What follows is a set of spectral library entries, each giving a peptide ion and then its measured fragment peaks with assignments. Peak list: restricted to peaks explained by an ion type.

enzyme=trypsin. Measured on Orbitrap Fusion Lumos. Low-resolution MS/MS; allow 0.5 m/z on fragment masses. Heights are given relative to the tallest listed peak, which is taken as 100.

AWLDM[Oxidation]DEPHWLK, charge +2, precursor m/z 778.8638
110.19 / 23 [imm H];
129.11 / 24 [y1-H2O];
147.08 / 28 [y1];
159.08 / 31 [imm W];
230.19 / 45 [a2];
258.14 / 100 [b2];
260.22 / 16 [y2];
446.28 / 19 [y3];
680.38 / 35 [y5];
681.44 / 10 [y5 M+1];
769.76 / 12 [prec-H2O^2+];
924.50 / 12 [y7];
1186.52 / 15 [y9]
Match probability: 99%

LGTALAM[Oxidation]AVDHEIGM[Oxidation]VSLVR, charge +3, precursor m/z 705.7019
143.26 / 20 [a2];
171.17 / 45 [b2];
175.25 / 42 [y1];
254.18 / 31 [b3-H2O];
272.24 / 38 [b3];
325.24 / 39 [b4-H2O];
343.24 / 30 [b4];
428.30 / 22 [a5];
438.33 / 19 [b5-H2O];
474.35 / 33 [y4];
510.33 / 24 [y9^2+ or b6-NH3];
573.40 / 26 [y5];
578.99 / 22 [y10^2+];
604.45 / 26 [b12-H2O^2+];
636.46 / 20 [y11^2+];
656.43 / 19 [b7-H2O];
689.56 / 18 [b14-H2O^2+];
721.45 / 38 [y13^2+];
777.45 / 46 [y7];
795.09 / 43 [y14^2+];
821.49 / 18 [b16^2+ or y15-H2O^2+];
830.51 / 100 [y15^2+];
887.10 / 61 [y16^2+];
890.56 / 71 [y8];
922.61 / 34 [y17^2+];
1001.55 / 39 [y19^2+];
1019.59 / 21 [y9]
Match probability: 99%